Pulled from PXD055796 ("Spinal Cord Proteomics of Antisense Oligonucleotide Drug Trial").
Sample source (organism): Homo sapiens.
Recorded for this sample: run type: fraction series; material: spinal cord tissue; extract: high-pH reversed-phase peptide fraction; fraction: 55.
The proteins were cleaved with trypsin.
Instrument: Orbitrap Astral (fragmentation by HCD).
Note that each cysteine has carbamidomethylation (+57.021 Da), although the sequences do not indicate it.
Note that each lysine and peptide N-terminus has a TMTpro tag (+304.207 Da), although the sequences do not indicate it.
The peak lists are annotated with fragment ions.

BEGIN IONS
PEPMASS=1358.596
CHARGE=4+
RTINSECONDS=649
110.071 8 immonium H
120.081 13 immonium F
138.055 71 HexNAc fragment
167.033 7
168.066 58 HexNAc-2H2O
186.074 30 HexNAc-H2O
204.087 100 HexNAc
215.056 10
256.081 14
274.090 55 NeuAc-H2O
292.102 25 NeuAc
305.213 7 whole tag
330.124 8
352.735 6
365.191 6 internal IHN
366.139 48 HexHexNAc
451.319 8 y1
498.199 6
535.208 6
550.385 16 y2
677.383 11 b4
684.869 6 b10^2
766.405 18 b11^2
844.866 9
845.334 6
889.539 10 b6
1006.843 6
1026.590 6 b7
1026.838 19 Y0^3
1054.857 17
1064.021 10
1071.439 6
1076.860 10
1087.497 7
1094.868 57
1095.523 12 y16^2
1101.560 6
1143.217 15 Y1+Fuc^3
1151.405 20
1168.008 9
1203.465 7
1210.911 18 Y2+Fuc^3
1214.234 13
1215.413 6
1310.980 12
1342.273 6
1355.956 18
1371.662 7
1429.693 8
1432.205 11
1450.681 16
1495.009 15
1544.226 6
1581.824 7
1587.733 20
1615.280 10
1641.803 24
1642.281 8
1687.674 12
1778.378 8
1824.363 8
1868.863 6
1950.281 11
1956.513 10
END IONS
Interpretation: DGSIVIHNLDYSDN[Glycan:HexNAc4Hex5Fuc1NeuAc2]GTFTCDVK isolated at M+2 (prob. 0.90)
Mods: an N-glycan of composition HexNAc4Hex5Fuc1NeuAc2 on N14 | Formula: C211[13C]14H356N36[15N]4O110S | Theoretical neutral mass: 5428.3565 Da | Explained intensity: 55% | Backbone bonds with an ion: 7 of 21 | Species: Homo sapiens